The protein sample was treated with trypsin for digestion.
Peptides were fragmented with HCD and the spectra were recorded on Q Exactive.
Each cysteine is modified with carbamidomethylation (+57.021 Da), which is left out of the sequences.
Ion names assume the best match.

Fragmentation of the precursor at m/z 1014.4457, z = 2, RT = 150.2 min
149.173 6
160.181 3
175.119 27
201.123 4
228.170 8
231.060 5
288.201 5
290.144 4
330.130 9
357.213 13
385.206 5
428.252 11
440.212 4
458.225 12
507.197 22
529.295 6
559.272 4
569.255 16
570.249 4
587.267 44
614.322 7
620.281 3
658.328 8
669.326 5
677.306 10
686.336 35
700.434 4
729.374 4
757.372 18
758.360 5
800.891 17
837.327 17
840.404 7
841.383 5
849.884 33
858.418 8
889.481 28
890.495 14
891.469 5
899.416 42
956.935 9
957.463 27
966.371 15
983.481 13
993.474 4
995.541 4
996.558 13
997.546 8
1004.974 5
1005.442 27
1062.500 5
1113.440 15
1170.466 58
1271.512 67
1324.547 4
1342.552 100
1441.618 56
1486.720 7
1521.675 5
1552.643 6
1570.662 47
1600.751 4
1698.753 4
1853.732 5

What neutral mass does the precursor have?
2026.877 Da, from (m/z − 1.00728) × 2.

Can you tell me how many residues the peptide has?
A total of 18 residues.

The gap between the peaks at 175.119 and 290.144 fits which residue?
A difference of 115.025 is observed; it matches aspartate (D), residue mass 115.027.

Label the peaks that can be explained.
175.119 (y1) | 228.170 (VK internal) | 231.060 (b2) | 290.144 (y2) | 330.130 (b3) | 357.213 (VKE internal) | 428.252 (KEVA internal) | 440.212 (b4-H2O) | 458.225 (b4) | 507.197 (y4) | 559.272 (a5) | 569.255 (b5-H2O) | 587.267 (b5) | 620.281 (y5) | 677.306 (y6) | 686.336 (b6) | 729.374 (a7) | 757.372 (b7) | 837.327 (y7) | 840.404 (b8-H2O) | 841.383 (b8-NH3) | 849.884 (y15^2) | 858.418 (b8) | 899.416 (y16^2) | 956.935 (y17^2) | 966.371 (y8) | 1005.442 (prec-H2O^2) | 1062.500 (b10) | 1113.440 (y9) | 1170.466 (y10) | 1271.512 (y11) | 1324.547 (y12-H2O) | 1342.552 (y12) | 1441.618 (y13) | 1521.675 (b14) | 1552.643 (y14-H2O) | 1570.662 (y14) | 1698.753 (y15)

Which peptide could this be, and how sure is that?
DDVKEVATGFECGIGCDR
Match probability: 0.99

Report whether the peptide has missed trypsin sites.
missed=1; after K4.

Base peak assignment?
Assignment for m/z 1342.552: y12, i.e. the last 12 residues (ATGFECGIGCDR), charge 1+.

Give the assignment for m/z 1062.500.
It is b10 at m/z 1062.500: the first 10 residues (DDVKEVATGF), charge 1+.